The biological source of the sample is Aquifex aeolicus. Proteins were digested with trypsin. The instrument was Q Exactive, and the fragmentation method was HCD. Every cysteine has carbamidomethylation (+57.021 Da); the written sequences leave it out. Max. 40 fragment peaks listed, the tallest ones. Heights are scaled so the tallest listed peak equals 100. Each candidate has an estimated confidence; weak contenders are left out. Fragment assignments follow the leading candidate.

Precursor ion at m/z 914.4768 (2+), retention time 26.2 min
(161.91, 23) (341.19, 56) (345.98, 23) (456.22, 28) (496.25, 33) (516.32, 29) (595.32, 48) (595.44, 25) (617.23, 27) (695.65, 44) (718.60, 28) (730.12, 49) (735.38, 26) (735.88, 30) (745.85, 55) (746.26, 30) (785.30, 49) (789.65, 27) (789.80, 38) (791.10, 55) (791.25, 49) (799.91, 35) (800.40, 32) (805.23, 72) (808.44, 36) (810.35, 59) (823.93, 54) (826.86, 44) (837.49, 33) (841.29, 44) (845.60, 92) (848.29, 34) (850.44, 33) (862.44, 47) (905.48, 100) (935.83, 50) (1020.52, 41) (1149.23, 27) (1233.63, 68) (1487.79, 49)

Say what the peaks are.
y3 +HGK 341.19 | y4 +D 456.22 | y8 862.44 | y10 +GT 1020.52 | y12 +NV 1233.63 | y14++ +HV 735.38 | y15++ +E 799.91 | b4 496.25 | b5 +V 595.32 | b7 +NV 808.44 | b14-NH3++ 735.88 | precursor-H2O++ 905.48

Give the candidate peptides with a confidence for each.
- TKEHVNVGTIGHVDHGK, 99%

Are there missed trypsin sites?
Missed cleavage count: 1; located after K2.

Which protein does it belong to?
Elongation factor Tu (tufA, O66429), residues 9 to 25.

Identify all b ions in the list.
b4, b5 and b7.